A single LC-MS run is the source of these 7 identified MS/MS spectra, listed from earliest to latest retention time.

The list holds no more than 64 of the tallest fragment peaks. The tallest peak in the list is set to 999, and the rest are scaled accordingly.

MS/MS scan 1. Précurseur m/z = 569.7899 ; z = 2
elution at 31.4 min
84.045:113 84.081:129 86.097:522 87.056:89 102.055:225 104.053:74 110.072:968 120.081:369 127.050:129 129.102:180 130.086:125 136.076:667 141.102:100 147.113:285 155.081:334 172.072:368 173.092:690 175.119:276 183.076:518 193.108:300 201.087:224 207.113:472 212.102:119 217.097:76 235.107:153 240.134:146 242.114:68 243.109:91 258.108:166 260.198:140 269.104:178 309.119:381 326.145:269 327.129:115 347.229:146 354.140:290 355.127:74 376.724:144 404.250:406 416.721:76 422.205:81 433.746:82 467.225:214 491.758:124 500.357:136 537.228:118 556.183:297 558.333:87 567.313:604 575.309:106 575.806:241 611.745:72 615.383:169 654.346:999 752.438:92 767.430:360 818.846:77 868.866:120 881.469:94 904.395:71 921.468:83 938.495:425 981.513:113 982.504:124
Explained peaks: 147.113 (y1+ +K); 260.198 (y2+ +L); 347.229 (y3+ +S); 404.250 (y4+ +G); 567.313 (y5+ +Y); 654.346 (y6+ +S); 767.430 (y7+ +L); 881.469 (y8+ +N); 938.495 (y9+ +G); 201.087 (b2+ +EA); 258.108 (b3+ +G); 129.102 (y1-H2O+); 130.086 (y1-NH3+); 921.468 (y9-NH3+); 183.076 (b2-H2O+); 354.140 (b4-H2O+); 355.127 (b4-NH3+); 467.225 (b5-H2O+); 102.055 (a1+); 173.092 (a2+); 172.072 (GN internal); 243.109 (AGN internal); 84.045 (immonium E-H2O); 84.081 (immonium K-NH3); 86.097 (immonium L/I); 87.056 (immonium N); 136.076 (immonium Y)
Top hit: EAGNLSYGSLK
Posterior probability: 0.99
Calculated mass: 1137.5666 Da; Precursor mass error: -1.2 ppm; Explained intensity: 55%; Cleavages seen: 9 of 10; Observed mass: 1137.565 Da

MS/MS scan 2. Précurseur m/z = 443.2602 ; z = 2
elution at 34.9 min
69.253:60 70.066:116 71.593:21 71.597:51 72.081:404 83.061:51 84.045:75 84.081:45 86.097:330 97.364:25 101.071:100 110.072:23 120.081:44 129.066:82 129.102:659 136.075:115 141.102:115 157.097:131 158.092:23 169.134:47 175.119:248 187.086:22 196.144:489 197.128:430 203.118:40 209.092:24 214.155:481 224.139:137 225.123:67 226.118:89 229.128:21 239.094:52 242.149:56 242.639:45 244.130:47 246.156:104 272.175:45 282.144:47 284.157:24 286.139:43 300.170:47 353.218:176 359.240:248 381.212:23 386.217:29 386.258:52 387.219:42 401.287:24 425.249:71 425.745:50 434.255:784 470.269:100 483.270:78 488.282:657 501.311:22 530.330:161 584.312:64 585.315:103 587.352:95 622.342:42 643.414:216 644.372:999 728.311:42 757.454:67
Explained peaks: 175.119 (y1+ +R); 246.156 (y2+ +A); 359.240 (y3+ +L); 488.282 (y4+ +E); 587.352 (y5+ +V); 644.372 (y6+ +G); 757.454 (y7+ +I); 242.149 (b2+ +QI); 158.092 (y1-NH3+); 229.128 (y2-NH3+); 470.269 (y4-H2O+); 224.139 (b2-H2O+); 225.123 (b2-NH3+); 282.144 (b3-NH3+); 381.212 (b4-NH3+); 101.071 (a1+); 214.155 (a2+); 434.255 (prec-H2O++); 129.102 (GV-CO internal); 157.097 (GV internal); 286.139 (GVE internal); 72.081 (immonium V); 84.045 (immonium E-H2O); 86.097 (immonium L/I)
Top hit: QIGVELAR
Posterior probability: 0.99
Calculated mass: 884.5080 Da; Precursor mass error: -2.4 ppm; Explained intensity: 64%; Cleavages seen: 7 of 7; Observed mass: 884.506 Da

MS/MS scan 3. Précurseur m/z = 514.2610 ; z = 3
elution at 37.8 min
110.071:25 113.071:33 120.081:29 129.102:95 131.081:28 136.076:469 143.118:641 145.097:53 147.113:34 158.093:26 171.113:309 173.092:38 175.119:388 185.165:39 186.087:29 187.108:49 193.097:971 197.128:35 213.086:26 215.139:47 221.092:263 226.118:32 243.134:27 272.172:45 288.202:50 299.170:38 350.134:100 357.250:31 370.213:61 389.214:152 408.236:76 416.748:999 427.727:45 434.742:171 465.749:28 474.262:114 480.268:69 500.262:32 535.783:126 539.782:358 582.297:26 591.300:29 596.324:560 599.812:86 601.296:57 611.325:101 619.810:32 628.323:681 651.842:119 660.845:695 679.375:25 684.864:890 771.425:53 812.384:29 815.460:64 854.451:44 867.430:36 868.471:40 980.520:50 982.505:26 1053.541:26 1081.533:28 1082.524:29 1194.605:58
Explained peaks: 175.119 (y1+ +R); 480.268 (y4+ +PHA); 416.748 (y7++ +PVR); 474.262 (y8++ +D); 539.782 (y9++ +M); 596.324 (y10++ +L); 660.845 (y11++ +E); 221.092 (b2+ +GY); 350.134 (b3+ +E); 158.093 (y1-NH3+); 815.460 (y7-NH3+); 408.236 (y7-NH3++); 465.749 (y8-NH3++); 651.842 (y11-H2O++); 193.097 (a2+); 197.128 (PV internal); 213.086 (DP internal); 215.139 (EL-CO internal); 243.134 (EL internal); 110.071 (immonium H); 136.076 (immonium Y)
Top hit: GYELMDPVRPHAR
Posterior probability: 0.99
Calculated mass: 1539.7616 Da; Precursor mass error: -0.3 ppm; Explained intensity: 55%; Cleavages seen: 7 of 12; Observed mass: 1539.761 Da

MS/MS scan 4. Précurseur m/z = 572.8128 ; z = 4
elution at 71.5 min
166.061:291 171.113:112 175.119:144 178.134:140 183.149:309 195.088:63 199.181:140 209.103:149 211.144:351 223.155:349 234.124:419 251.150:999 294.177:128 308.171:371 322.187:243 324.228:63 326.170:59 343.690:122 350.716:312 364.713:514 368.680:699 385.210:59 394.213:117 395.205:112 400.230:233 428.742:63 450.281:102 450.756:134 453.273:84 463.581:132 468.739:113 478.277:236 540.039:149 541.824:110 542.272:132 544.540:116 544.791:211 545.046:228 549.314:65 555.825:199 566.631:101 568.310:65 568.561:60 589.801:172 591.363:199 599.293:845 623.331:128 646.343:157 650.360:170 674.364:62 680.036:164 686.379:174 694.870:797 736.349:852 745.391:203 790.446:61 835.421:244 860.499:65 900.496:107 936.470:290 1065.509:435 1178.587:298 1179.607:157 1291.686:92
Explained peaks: 175.119 (y1+ +R); 395.205 (y3+ +GY); 542.272 (y4+ +F); 599.293 (y5+ +G); 736.349 (y6+ +H); 368.680 (y6++); 835.421 (y7+ +V); 936.470 (y8+ +T); 468.739 (y8++); 1065.509 (y9+ +E); 1178.587 (y10+ +I); 589.801 (y10++); 1291.686 (y11+ +L); 646.343 (y11++); 694.870 (y12++ +P); 463.581 (y12+++); 745.391 (y13++ +T); 566.631 (y15+++ +HA); 623.331 (y17+++ +LG); 680.036 (y19+++ +AV); 544.540 (y20++++ +H); 251.150 (b2+ +LH); 322.187 (b3+ +A); 591.363 (b6+ +VLG); 364.713 (b7++ +H); 400.230 (b8++ +A); 900.496 (b9+ +T); 450.756 (b9++); 555.825 (b11++ +PL); 223.155 (a2+); 568.310 (prec-H2O++++); 568.561 (prec-NH3++++); 171.113 (AV internal); 183.149 (PL-CO internal); 195.088 (GH internal); 209.103 (HA internal); 211.144 (PL internal); 308.171 (HAV internal); 324.228 (PLI internal); 453.273 (PLIE internal); 544.791 (y20++++ M+1); 545.046 (y20++++ M+2)
Top hit: LHAVLGHATPLIETVHGFGYR
Posterior probability: 0.99
Calculated mass: 2287.2226 Da; Precursor mass error: -0.2 ppm; Explained intensity: 78%; Cleavages seen: 18 of 20; Observed mass: 2287.222 Da

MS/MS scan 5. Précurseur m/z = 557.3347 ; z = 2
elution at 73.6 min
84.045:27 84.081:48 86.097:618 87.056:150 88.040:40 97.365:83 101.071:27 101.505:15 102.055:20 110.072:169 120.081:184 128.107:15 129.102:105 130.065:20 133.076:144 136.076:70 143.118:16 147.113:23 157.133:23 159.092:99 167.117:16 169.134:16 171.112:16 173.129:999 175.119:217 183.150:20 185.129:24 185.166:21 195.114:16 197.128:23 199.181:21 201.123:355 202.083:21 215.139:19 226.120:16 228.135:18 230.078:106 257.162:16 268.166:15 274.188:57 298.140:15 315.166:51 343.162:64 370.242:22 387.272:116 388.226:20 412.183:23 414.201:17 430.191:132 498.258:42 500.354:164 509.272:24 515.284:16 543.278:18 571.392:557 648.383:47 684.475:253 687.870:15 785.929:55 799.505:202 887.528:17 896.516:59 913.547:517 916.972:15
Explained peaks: 175.119 (y1+ +R); 274.188 (y2+ +V); 387.272 (y3+ +L); 500.354 (y4+ +I); 571.392 (y5+ +A); 684.475 (y6+ +I); 799.505 (y7+ +D); 913.547 (y8+ +N); 201.123 (b2+ +SL); 315.166 (b3+ +N); 430.191 (b4+ +D); 543.278 (b5+ +I); 257.162 (y2-NH3+); 370.242 (y3-NH3+); 896.516 (y8-NH3+); 298.140 (b3-NH3+); 412.183 (b4-H2O+); 173.129 (a2+); 515.284 (a5+); 157.133 (IA-CO internal); 185.129 (IA internal); 202.083 (ND-CO internal); 228.135 (LN internal); 230.078 (ND internal); 343.162 (LND internal); 414.201 (NDIA internal); 86.097 (immonium L/I); 87.056 (immonium N); 88.040 (immonium D)
Top hit: SLNDIAILVR
Posterior probability: 0.99
Calculated mass: 1112.6554 Da; Precursor mass error: -0.5 ppm; Explained intensity: 76%; Cleavages seen: 8 of 9; Observed mass: 1112.655 Da

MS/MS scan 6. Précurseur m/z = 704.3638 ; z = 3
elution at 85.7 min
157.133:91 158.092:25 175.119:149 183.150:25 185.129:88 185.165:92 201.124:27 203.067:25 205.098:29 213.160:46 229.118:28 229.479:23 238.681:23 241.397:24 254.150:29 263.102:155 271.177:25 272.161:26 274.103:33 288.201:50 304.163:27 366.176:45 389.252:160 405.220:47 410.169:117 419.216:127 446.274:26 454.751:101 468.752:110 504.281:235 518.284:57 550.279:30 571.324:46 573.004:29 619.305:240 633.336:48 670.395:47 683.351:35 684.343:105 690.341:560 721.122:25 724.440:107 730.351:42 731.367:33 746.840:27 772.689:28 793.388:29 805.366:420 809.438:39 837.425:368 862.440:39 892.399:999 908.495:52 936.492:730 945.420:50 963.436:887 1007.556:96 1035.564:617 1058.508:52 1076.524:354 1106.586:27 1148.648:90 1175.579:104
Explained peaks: 175.119 (y1+ +R); 288.201 (y2+ +L); 389.252 (y3+ +T); 504.281 (y4+ +D); 619.305 (y5+ +D); 690.341 (y6+ +A); 805.366 (y7+ +D); 892.399 (y8+ +S); 963.436 (y9+ +A); 1076.524 (y10+ +L); 1175.579 (y11+ +V); 229.118 (b2+ +LD); 366.176 (b3+ +H); 633.336 (b6+ +PGI); 837.425 (b8+ +GF); 419.216 (b8++); 936.492 (b9+ +V); 468.752 (b9++); 1035.564 (b10+ +V); 518.284 (b10++); 1148.648 (b11+ +L); 158.092 (y1-NH3+); 271.177 (y2-NH3+); 945.420 (y9-H2O+); 1058.508 (y10-H2O+); 731.367 (y14-NH3++); 201.124 (a2+); 908.495 (a9+); 157.133 (LA-CO internal); 185.129 (LA internal); 185.165 (VL-CO internal); 203.067 (SD internal); 205.098 (GF internal); 213.160 (VL internal); 254.150 (LAS-H2O internal); 272.161 (LAS internal); 274.103 (ASD internal); 304.163 (GFV internal); 571.324 (PGIGFV internal)
Top hit: LDHPGIGFVVLASDADDTLR
Posterior probability: 0.99
Calculated mass: 2110.0695 Da; Precursor mass error: +0.0 ppm; Explained intensity: 85%; Cleavages seen: 15 of 19; Observed mass: 2110.070 Da

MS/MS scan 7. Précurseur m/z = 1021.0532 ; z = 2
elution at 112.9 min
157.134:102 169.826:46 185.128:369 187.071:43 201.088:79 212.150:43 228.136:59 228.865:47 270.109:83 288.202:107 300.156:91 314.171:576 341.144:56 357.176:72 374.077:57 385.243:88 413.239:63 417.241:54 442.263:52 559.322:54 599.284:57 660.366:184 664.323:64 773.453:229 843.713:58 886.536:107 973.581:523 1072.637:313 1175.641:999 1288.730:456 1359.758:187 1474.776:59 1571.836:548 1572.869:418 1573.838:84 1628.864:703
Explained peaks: 288.202 (y2+ +LR); 417.241 (y3+ +E); 559.322 (y5+ +AA); 660.366 (y6+ +T); 773.453 (y7+ +I); 886.536 (y8+ +I); 973.581 (y9+ +S); 1072.637 (y10+ +V); 1175.641 (y11+ +C); 1288.730 (y12+ +I); 1359.758 (y13+ +A); 1474.776 (y14+ +D); 1571.836 (y15+ +P); 1628.864 (y16+ +G); 185.128 (b2+ +IA); 314.171 (b3+ +E); 413.239 (b4+ +V); 664.323 (b7-H2O+); 157.134 (a2+); 385.243 (a4+); 187.071 (DA internal); 201.088 (AE internal); 270.109 (GPD internal); 300.156 (AEV internal); 341.144 (GPDA internal); 357.176 (AEVG internal); 599.284 (PDAICV internal)
Top hit: IAEVGPDAICVSIITAAELR
Posterior probability: 0.90
Observed mass: 2040.092 Da

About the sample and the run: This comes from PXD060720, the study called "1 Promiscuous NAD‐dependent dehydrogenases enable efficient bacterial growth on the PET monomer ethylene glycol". Source organism: Paracoccus denitrificans SD1. Sample details: material: cells. Digestion protease: trypsin. Spectra were recorded on Orbitrap Exploris 480 using HCD fragmentation.